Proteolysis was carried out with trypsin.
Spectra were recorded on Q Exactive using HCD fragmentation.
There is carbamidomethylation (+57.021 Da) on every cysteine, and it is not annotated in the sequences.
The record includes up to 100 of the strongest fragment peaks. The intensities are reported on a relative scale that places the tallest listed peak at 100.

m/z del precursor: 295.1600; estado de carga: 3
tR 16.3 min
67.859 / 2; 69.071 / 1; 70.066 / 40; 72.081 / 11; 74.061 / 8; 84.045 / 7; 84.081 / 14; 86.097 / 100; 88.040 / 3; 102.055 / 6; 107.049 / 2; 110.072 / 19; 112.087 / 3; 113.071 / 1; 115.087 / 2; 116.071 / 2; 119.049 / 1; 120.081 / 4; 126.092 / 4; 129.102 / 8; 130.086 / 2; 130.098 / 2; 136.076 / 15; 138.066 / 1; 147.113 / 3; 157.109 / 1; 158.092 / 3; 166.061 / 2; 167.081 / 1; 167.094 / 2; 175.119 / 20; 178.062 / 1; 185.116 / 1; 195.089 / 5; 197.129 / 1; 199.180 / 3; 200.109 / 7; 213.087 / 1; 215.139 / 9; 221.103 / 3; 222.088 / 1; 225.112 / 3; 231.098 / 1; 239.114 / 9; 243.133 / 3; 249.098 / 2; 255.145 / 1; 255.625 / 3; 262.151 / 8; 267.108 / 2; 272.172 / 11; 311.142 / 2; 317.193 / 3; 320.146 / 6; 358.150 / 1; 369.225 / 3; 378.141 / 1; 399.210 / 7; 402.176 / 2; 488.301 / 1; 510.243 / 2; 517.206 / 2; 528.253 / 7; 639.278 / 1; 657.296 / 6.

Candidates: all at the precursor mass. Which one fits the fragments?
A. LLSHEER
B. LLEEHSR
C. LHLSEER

Candidate B.

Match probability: 98%
Peaks accounted for: 86.097: immonium L/I, 175.119: y1, 110.072: immonium H, 215.139: int LE-CO, 239.114: int EH-CO, 262.151: y2, 528.253: y4, 399.210: y3, 200.109: y3^2, 84.045: immonium E-H2O, 657.296: y5, 320.146: y5-H2O^2, 102.055: immonium E, 112.087: immonium R-NH3, 158.092: y1-NH3, 255.625: y4-H2O^2, 243.133: int LE, 199.180: a2, 249.098: int EH-H2O, 267.108: int EH, 510.243: y4-H2O, 157.109: y1-H2O